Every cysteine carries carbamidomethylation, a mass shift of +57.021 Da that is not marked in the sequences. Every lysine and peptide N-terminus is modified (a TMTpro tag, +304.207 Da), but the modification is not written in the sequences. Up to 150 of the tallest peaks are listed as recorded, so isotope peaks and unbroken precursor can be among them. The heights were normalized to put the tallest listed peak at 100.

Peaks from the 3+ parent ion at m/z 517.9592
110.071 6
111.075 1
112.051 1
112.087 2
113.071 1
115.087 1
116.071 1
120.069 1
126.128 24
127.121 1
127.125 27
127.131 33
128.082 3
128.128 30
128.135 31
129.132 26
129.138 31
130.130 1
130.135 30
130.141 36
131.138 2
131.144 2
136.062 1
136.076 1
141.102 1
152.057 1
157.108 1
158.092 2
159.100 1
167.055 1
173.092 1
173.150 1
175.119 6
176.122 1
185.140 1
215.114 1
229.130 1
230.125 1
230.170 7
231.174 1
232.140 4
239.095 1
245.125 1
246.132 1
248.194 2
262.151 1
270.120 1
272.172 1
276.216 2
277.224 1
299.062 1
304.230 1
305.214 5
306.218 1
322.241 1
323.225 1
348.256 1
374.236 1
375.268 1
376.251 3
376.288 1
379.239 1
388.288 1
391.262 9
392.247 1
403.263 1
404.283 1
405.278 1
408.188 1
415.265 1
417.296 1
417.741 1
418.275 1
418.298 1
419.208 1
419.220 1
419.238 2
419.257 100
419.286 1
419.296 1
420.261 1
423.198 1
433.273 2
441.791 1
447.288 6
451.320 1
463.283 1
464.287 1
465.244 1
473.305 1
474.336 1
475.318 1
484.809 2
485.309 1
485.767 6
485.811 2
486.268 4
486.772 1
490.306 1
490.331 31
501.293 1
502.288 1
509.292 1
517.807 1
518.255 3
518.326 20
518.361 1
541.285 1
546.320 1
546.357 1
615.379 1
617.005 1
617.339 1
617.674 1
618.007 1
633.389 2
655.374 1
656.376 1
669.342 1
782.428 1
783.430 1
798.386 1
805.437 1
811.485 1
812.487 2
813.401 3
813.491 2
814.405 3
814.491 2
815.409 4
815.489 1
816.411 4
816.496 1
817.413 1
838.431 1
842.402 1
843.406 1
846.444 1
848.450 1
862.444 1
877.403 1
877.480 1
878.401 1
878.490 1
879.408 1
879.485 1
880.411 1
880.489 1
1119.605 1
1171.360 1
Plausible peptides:
1. QLSHLQQHTR, 90%
Mods: only the fixed ones | Precursor mass error: -2.9 ppm | Residues whose order the peaks leave open: Q7-T9
Peaks accounted for:
110.07 → H immonium
111.08 → H immonium isotope
112.09 → R-NH3 immonium
126.13 → tag reporter
127.12 → tag reporter
127.13 → tag reporter
127.13 → tag reporter
128.13 → tag reporter
128.14 → tag reporter
129.13 → tag reporter
129.14 → tag reporter
130.13 → tag reporter
130.14 → tag reporter
130.14 → tag reporter
131.14 → tag reporter
131.14 → tag reporter
157.11 → y1-H2O
158.09 → y1-NH3
175.12 → y1
176.12 → y1 isotope
305.21 → whole tag
306.22 → whole tag isotope
405.28 → a1
433.27 → b1
541.29 → y4
546.36 → b2
615.38 → b3-H2O
633.39 → b3
669.34 → y5
782.43 → y6
783.43 → y6 isotope
1119.61 → y9

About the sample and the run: Taxonomy: Homo sapiens. Proteins were subjected to digestion with trypsin. Instrument: Orbitrap Exploris 480, HCD.